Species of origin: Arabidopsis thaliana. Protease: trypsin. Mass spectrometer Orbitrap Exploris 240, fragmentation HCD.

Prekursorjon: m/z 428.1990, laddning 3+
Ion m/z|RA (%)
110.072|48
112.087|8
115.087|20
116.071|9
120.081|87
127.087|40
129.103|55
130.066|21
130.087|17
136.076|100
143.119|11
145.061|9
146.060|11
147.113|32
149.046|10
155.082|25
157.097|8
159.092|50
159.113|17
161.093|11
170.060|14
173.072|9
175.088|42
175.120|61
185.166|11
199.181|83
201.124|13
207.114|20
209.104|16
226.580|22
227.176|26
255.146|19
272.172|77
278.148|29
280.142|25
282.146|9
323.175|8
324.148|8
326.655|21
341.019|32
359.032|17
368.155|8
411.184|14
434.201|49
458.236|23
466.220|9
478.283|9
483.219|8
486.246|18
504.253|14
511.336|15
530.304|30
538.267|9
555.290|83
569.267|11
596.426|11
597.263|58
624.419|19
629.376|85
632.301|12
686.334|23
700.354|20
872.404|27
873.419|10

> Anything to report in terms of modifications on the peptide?
None.

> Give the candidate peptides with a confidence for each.
MAAHWMPGEPR - very high

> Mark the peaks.
110.072	immonium H
112.087	immonium R-NH3
159.092	immonium W
175.088	a2
175.120	y1
255.146	y2-NH3
272.172	y2
278.148	y5 2+
280.142	AAH internal
411.184	b4
458.236	y4
466.220	AAHW internal
538.267	y5-NH3
555.290	y5
569.267	a5
597.263	b5
686.334	y6
872.404	y7

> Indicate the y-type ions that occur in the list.
y1, y2, y4, y5, y6 and y7.

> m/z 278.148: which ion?
What appears at m/z 278.148 is y5 2+, namely the last 5 residues (PGEPR), charge 2+.